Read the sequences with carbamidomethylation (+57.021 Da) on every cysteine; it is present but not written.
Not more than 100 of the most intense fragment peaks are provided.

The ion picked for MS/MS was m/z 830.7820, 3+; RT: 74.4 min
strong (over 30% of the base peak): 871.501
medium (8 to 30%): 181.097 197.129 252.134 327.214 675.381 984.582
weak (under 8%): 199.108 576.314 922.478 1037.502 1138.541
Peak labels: [(181.097, "internal PT-H2O"), (197.129, "internal PV"), (199.108, "internal PT"), (327.214, "b3"), (576.314, "y6"), (675.381, "y7"), (871.501, "y9"), (922.478, "b9"), (984.582, "y10"), (1037.502, "b10"), (1138.541, "b11")]
Top candidate: AVRPQPTGDDTPTAVLPVVTAATGR - highly likely, 90%
Mods: none
Formula: C107H180N32O36
Explained intensity: 95%
Bonds covered: 8 of 24
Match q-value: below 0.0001

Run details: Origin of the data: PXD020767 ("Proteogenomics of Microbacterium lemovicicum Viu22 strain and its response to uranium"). Species: Microbacterium sp. LEw-1055. Proteins separated by SDS-PAGE, bands sliced and digested with trypsin; peptides analysed by nanoLC-MS/MS on a Q Exactive HF with a 180-min gradient. enzyme=trypsin. Note that the instrument was Q Exactive HF.